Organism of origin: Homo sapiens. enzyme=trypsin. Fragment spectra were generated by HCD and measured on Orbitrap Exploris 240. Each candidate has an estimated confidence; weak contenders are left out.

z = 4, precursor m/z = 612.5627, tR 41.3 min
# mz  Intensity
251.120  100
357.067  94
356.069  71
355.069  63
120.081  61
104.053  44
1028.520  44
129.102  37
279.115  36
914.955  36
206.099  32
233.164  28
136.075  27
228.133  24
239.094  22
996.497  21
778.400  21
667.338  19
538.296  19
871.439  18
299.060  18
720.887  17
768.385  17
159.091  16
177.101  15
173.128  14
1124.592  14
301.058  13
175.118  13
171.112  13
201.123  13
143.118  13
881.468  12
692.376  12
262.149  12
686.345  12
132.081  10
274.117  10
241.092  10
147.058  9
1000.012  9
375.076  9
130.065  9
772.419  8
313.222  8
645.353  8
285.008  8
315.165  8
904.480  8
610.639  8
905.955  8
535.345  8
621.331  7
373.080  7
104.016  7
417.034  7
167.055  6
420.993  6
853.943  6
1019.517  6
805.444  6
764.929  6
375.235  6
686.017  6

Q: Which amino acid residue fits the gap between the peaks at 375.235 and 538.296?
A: The separation is 163.061, consistent with tyrosine (Y) at residue mass 163.063.

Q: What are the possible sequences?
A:
#1 MFIGGLSWDTSKKDLTEYLSR (prob. 99%)

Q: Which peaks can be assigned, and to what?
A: 104.053 imm. M | 120.081 imm. F | 136.075 imm. Y | 143.118 IG-CO internal | 159.091 imm. W | 171.112 IG internal | 173.128 LS-CO internal | 175.118 y1 | 201.123 LS internal | 228.133 IGG internal | 251.120 a2 | 262.149 y2 | 274.117 SW internal | 279.115 b2 | 315.165 GGLS internal | 375.235 y3 | 538.296 y4 | 667.338 y5 | 686.017 y18+++ | 686.345 y18+++ M+1 | 720.887 y12++ | 768.385 y6 | 778.400 y13++ | 871.439 y14++ | 881.468 y7 | 905.955 y15-H2O++ | 914.955 y15++ | 996.497 y8 | 1000.012 y17++ | 1019.517 y18-H2O++ | 1028.520 y18++ | 1124.592 y9

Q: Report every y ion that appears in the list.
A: y1, y2, y3, y4, y5, y6, y7, y8, y9, y12, y13, y14, y15, y17 and y18.